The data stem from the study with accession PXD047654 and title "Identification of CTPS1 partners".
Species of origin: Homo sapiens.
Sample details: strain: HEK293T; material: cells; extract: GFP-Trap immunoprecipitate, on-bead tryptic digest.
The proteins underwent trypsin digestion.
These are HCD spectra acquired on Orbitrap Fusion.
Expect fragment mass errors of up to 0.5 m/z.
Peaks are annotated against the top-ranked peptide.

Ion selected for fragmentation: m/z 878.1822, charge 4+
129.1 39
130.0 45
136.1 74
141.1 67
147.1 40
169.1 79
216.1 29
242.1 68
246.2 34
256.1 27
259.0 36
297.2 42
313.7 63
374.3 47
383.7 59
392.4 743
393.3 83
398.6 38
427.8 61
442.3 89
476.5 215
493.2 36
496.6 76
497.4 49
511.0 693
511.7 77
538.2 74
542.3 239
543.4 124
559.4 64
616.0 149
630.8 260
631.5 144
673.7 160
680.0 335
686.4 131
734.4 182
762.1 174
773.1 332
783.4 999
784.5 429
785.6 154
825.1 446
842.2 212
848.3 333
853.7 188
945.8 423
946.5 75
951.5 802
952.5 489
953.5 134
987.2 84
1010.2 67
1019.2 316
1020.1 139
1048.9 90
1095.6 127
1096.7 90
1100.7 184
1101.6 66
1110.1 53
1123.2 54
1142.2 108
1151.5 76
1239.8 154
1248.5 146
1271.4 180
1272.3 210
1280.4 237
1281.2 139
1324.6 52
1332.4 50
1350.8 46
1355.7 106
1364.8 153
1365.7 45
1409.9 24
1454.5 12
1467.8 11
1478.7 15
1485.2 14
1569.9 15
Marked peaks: {"130.0": "y1-NH3", "136.1": "Y immonium", "147.1": "y1", "216.1": "a2", "246.2": "y2", "313.7": "b5++", "374.3": "y3", "392.4": "y8++", "427.8": "y9++", "442.3": "b8++", "476.5": "y10++", "511.0": "b9++", "542.3": "y5", "559.4": "b10++", "616.0": "b11++", "630.8": "b17+++", "680.0": "b18+++", "686.4": "y7", "734.4": "b19+++", "773.1": "b14++", "783.4": "y8", "784.5": "y8 iso1", "825.1": "b22+++", "945.8": "b17++", "951.5": "y10", "952.5": "y10 iso1", "1010.2": "b18-H2O++", "1019.2": "b18++", "1095.6": "y12", "1096.7": "y12 iso1", "1100.7": "b19++", "1142.2": "b20-H2O++", "1280.4": "b23++"}
Likeliest peptide: RSRPEAVSHPLNTVTEDM[Oxidation]YTNGSPAPGSPAQVK (firm, 99%)
Theoretical neutral mass: 3508.7005 Da | Bond coverage: 19 of 32 | Species: Homo sapiens | Observed mass: 3508.700 Da